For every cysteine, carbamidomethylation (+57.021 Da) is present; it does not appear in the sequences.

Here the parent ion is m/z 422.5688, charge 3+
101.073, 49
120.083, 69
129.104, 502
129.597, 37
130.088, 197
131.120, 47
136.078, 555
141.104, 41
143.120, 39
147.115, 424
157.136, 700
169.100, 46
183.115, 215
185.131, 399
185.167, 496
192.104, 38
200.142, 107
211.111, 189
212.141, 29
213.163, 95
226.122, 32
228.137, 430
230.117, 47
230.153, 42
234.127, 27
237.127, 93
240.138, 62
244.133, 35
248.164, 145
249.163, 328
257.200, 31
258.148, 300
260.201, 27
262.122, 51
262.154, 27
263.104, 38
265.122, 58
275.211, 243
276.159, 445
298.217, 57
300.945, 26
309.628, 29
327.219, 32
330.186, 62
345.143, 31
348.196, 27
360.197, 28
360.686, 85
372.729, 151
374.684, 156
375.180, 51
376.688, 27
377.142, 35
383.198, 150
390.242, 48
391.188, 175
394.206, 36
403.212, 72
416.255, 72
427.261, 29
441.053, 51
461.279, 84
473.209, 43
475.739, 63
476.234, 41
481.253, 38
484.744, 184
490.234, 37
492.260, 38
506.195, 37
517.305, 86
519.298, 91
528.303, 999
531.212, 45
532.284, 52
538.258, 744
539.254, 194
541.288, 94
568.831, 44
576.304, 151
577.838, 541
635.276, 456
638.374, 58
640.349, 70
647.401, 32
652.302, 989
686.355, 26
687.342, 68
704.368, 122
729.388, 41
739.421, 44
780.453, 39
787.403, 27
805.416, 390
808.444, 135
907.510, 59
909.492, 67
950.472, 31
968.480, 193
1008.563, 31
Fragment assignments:
  147.115 y1 +K
  275.211 y2 +K
  390.242 y3 +D
  576.304 y5 +DA
  704.368 y6 +Q
  403.212 y7++ +T
  968.480 y8 +Y
  484.744 y8++
  541.288 y9++ +L
  185.131 b2 +LA
  298.217 b3 +L
  461.279 b4 +Y
  805.416 b7 +TQD
  129.104 y1-H2O
  130.088 y1-NH3
  257.200 y2-H2O
  129.597 y2-NH3++
  686.355 y6-H2O
  687.342 y6-NH3
  394.206 y7-H2O++
  950.472 y8-H2O
  475.739 y8-H2O++
  476.234 y8-NH3++
  532.284 y9-H2O++
  787.403 b7-H2O
  157.136 a2
  345.143 internal TQD
  348.196 internal ALY
  101.073 Imm-Q
  136.078 Imm-Y
Candidate sequences: {"LALYTQDADKK": "99%"}
PTMs: none | Chemical formula: C56H92N14O19 | Monoisotopic mass: 1264.6663 Da | Backbone bonds with an ion: 9 of 10 | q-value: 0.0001 | Taxon: Carnobacterium maltaromaticum | Residues whose order the peaks leave open: L1-A2

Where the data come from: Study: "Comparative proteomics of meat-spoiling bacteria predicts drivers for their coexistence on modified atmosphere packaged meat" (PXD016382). Conditions of this sample: material: bacterial cells; medium: meat simulation medium; time: exponential growth phase. Protein digestion was performed with trypsin. Note that the data were acquired on Q Exactive HF-X with HCD fragmentation.